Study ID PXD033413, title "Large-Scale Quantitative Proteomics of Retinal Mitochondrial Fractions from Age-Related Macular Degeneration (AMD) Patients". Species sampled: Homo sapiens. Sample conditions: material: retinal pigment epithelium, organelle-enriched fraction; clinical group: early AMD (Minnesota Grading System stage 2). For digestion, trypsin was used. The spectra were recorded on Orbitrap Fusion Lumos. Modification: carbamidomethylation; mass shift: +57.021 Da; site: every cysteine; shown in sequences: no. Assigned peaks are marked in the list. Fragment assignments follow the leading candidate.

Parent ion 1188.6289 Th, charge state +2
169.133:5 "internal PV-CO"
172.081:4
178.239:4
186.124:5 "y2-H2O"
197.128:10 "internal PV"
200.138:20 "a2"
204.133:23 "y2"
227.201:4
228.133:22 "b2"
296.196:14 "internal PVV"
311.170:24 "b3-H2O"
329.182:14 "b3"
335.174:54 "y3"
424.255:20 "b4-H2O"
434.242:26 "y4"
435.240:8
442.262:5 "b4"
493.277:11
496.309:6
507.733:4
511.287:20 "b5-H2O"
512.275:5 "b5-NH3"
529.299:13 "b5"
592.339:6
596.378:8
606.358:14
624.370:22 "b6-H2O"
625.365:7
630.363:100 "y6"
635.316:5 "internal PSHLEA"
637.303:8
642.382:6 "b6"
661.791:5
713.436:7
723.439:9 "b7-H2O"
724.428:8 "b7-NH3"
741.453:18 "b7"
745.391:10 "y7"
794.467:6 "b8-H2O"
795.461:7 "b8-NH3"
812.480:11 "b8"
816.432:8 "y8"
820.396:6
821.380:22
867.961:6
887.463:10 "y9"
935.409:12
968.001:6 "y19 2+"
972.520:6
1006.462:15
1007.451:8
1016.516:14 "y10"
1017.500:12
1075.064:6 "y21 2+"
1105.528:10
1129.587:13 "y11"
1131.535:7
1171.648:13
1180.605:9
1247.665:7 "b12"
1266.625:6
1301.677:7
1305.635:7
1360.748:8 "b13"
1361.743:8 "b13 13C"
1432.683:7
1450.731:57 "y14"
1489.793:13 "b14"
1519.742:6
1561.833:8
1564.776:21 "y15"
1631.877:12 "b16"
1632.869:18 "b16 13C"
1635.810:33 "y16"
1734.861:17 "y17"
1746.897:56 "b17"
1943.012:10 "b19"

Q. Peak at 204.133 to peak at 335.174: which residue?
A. Peak-to-peak difference 131.041; matches methionine (M), residue mass 131.040.

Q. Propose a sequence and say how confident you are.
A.
#1 NITLSLVANPSHLEAADPVVMGK (99%)